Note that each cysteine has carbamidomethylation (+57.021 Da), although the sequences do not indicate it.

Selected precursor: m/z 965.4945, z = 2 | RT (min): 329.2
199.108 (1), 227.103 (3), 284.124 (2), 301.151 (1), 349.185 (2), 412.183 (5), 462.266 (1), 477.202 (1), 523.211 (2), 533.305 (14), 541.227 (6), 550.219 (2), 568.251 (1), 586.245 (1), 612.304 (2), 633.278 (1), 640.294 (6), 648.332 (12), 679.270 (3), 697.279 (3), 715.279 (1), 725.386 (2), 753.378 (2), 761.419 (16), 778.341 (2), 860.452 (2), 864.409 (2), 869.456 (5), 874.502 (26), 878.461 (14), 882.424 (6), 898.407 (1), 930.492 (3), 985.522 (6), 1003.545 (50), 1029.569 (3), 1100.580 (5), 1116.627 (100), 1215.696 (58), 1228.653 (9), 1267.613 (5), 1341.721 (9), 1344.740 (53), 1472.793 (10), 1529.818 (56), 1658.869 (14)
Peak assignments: 349.185 (y3 +SSR), 462.266 (y4 +L), 533.305 (y5 +A), 648.332 (y6 +D), 761.419 (y7 +L), 874.502 (y8 +L), 1003.545 (y9 +E), 1116.627 (y10 +L), 1215.696 (y11 +V), 1344.740 (y12 +E), 1472.793 (y13 +Q), 1529.818 (y14 +G), 1658.869 (y15 +E), 878.461 (y16^2 +P), 586.245 (b6), 869.456 (y16-18^2), 697.279 (b7-18), 199.108 (int PE-28), 227.103 (int PE), 284.124 (int PEG), 412.183 (int PEGQ), 541.227 (int PEGQE), 640.294 (int PEGQEV)
First choice: SSPEGQEVLELLDALSSR - secure, 99%
Molecular formula: C81H136N22O32
Calculated monoisotopic mass: 1928.9691 Da
Backbone bonds with an ion: 14 of 17
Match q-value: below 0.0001
Precursor neutral mass: 1928.974 Da

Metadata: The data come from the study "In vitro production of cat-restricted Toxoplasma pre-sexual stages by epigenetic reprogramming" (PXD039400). The study covers Homo sapiens and Toxoplasma gondii RH. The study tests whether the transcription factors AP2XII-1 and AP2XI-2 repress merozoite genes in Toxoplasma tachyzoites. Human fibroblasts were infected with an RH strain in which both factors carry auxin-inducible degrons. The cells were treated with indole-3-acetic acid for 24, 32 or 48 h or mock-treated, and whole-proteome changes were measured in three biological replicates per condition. Enzymatic digestion was performed using trypsin. The instrument used was Q Exactive HF.